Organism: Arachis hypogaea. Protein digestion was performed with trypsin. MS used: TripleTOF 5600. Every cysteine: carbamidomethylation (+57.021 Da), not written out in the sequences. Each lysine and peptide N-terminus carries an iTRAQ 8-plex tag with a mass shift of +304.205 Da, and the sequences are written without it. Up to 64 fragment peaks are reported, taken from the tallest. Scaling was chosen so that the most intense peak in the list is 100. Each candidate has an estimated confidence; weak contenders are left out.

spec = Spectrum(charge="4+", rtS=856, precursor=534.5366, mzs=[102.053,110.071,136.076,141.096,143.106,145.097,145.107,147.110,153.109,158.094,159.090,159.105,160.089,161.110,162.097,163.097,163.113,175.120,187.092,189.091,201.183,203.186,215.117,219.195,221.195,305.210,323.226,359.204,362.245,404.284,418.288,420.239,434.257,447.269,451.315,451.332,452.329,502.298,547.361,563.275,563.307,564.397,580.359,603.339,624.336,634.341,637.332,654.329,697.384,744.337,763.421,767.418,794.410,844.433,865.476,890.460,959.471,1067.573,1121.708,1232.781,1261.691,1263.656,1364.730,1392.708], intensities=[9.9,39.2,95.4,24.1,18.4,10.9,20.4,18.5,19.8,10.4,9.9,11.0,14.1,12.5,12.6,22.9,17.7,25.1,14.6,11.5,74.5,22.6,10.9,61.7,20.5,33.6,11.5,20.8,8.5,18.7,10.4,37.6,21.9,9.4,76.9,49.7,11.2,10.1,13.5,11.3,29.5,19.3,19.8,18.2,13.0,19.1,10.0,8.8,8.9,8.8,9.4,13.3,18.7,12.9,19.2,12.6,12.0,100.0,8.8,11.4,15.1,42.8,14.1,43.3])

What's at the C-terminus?
Lysine (K).

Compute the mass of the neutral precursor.
Taking the proton mass 1.00728 off the m/z and then multiplying by 4 gives 2134.117 Da.

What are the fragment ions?
451.32 [y1]; 580.36 [y2]; 420.24 [b1]; 624.34 [b3]; 447.27 [b5^2]; 1263.66 [b9]; 1392.71 [b10]; 102.05 [immonium E]; 136.08 [immonium Y]; 305.21 [cleaved tag]

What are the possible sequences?
DFGIRPSADEYEK (0.99)

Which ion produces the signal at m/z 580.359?
The m/z 580.359 peak is y2, meaning the last 2 residues (EK), charge 1+.

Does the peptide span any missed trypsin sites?
No, none.